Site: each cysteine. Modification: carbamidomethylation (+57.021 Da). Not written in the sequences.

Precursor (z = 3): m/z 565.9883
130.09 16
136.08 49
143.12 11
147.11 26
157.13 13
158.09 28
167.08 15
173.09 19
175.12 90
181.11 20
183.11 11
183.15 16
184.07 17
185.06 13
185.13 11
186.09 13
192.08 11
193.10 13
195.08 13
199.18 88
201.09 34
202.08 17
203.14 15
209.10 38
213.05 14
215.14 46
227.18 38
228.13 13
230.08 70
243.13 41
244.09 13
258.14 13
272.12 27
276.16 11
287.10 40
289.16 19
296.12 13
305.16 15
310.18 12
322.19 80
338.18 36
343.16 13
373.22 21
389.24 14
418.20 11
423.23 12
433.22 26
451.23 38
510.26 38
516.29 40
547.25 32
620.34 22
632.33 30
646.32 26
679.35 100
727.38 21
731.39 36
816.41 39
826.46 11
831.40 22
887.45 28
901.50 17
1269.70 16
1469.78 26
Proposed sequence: LLAEALNQVSQRPTR (confidence 0.90)
Modified residues: none | Molecular formula: C72H126N24O23 | Calculated mass: 1694.9428 Da | Error: +0.2 ppm | Matched intensity: 20% | Protein: protein kinase C (PRKCD, A0A9L0SNH0) | Species: Equus caballus | Stretches of unproven order: A3-E4, A5-R12, P13-T14
Interpreted peaks: 175.12 y1, 199.18 a2, 227.18 b2, 158.09 y1-NH3, 1469.78 y13, 727.38 y6-NH3, 373.22 y3, 1269.70 y11, 826.46 y7-NH3

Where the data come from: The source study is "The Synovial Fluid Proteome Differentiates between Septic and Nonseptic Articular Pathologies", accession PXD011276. Source organism: Equus caballus. The sample: material: synovial fluid; health: healthy; collection: post mortem, abattoir; extract: ProteoMiner low-abundance protein enrichment, on-bead tryptic digest. The enzyme used for digestion was trypsin. Spectrometer: Q Exactive.